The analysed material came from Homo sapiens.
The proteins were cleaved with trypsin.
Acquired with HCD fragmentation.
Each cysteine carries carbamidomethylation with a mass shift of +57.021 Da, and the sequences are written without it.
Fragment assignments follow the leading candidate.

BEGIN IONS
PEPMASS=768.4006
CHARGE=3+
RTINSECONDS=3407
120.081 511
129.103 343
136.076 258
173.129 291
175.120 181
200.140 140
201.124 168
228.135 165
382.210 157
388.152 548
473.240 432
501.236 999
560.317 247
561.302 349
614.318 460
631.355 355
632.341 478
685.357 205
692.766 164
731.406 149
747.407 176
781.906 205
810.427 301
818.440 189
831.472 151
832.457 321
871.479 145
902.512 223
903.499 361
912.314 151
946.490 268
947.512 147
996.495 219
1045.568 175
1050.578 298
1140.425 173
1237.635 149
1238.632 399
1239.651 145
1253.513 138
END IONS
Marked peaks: {"175.120": "y1", "560.317": "y5", "631.355": "y6", "831.472": "y8", "902.512": "y9", "1237.635": "y12", "388.152": "b3", "501.236": "b4", "614.318": "b5", "685.357": "b6", "473.240": "a4", "228.135": "internal-GGL", "382.210": "internal-PGGLG", "120.081": "imm. F"}
Possible peptides:
* [-17.0265]-QEFLLAGPGGLGMFATVAGISQR 90%
Formula: C104H163N27O30S; Calculated monoisotopic mass: 2302.1780 Da; Precursor mass error: +0.9 ppm; Protein match: Transforming growth factor-beta receptor-associated protein 1 (TGFBRAP1, Q8WUH2); Observed mass: 2302.180 Da; Order taken from the database: Q1-F3, G7-L11, G12-F14, T16-V17, G19-Q22